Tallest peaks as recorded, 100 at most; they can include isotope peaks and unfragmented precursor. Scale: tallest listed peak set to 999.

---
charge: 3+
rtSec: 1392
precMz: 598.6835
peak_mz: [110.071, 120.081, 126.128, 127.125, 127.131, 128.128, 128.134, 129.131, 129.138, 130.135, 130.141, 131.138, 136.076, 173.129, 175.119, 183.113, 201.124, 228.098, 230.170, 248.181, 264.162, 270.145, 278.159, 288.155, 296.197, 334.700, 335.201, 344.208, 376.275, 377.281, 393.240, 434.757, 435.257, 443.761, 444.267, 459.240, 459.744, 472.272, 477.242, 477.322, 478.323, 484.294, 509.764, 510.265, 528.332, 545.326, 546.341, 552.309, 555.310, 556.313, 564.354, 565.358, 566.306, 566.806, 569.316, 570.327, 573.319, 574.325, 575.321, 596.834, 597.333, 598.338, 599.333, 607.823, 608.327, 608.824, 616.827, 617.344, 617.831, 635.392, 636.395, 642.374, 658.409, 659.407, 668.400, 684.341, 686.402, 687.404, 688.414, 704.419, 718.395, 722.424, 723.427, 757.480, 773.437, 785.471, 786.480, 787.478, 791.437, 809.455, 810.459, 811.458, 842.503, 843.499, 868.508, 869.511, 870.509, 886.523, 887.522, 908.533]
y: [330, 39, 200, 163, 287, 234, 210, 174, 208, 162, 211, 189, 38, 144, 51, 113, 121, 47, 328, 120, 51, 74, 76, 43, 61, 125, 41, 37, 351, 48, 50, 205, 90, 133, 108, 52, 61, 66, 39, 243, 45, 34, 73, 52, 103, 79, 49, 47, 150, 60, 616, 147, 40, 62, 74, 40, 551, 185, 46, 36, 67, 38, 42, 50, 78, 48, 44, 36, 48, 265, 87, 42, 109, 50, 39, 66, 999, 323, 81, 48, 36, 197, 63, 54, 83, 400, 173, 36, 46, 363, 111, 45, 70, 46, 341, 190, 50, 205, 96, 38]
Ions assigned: y1 +K[TMT6plex] (376.275), y2 +T (477.322), y3 +S (564.354), y4 +A (635.392), y5 +S (722.424), y6 +S (809.455), y7 +V (908.533), b3 +[TMT6plex]-GQG (472.272), b4 +T (573.319), b5 +L (686.402), b6 +V (785.471), b7 +T (886.523), y3-H2O (546.341), y5-H2O (704.419), b4-H2O (555.310), b7-H2O (868.508), a4 (545.326), a5 (658.409), a6 (757.480), internal-VT-CO (173.129), internal-VT-H2O (183.113), internal-VT (201.124), internal-TVS-H2O (270.145), internal-TVS (288.155), intact tag (230.170), tag reporter (126.128), tag reporter (127.125), tag reporter (127.131), tag reporter (128.128), tag reporter (128.134), tag reporter (129.131), tag reporter (129.138), tag reporter (130.135), tag reporter (130.141), tag reporter (131.138), y1 13C (377.281), y2 13C (478.323), b4-H2O 13C (556.313), y3 13C (565.358), b4 13C (574.325), y4 13C (636.395), a5 13C (659.407), b5 13C (687.404), y5 13C (723.427), b6 13C (786.480), b6 13C2 (787.478), y6 13C (810.459), y6 13C2 (811.458), b7-H2O 13C (869.511), b7-H2O 13C2 (870.509), b7 13C (887.522)
Sequence: [TMT6plex]-GQGTLVTVSSASTK[TMT6plex] 99%
Modified residues: a TMT 6/10/11-plex tag on the N-terminus and a TMT 6/10/11-plex tag on K14; Calculated monoisotopic mass: 1793.0300 Da; Precursor error: -0.8 ppm; Explained intensity: 74%; Bonds covered: 11 of 13; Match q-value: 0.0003; Organism: Homo sapiens; Neutral mass: 1793.029 Da; Peptide ends: one end was not made by the enzyme; Residues whose order the peaks leave open: G1-G3

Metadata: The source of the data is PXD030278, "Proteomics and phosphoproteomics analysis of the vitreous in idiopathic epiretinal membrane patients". The biological material was derived from Homo sapiens. The peptides result from digestion with trypsin. Fragment spectra were generated by HCD and measured on Orbitrap Exploris 480.